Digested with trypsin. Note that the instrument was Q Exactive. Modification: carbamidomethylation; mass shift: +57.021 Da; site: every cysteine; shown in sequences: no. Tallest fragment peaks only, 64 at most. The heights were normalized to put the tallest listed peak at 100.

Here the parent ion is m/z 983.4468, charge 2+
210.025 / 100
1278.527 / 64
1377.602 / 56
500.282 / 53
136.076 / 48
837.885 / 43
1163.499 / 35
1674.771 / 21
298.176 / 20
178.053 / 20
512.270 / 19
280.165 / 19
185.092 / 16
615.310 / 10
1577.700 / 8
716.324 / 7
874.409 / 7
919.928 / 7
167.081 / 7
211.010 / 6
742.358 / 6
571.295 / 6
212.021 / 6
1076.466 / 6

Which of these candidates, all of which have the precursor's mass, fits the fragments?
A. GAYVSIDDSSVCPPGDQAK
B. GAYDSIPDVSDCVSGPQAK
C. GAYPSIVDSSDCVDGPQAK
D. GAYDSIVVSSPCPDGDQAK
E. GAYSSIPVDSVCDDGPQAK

Answer C: GAYPSIVDSSDCVDGPQAK.

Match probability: 99%
Interpreted peaks: 500.282: y5; 615.310: y6; 874.409: y8; 1076.466: y10; 1163.499: y11; 1278.527: y12; 1377.602: y13; 1577.700: y15; 1674.771: y16; 837.885: y16(2+); 167.081: int. PS-18; 185.092: int. PS; 280.165: int. PSI-18; 298.176: int. PSI; 512.270: int. PSIVD; 136.076: immonium Y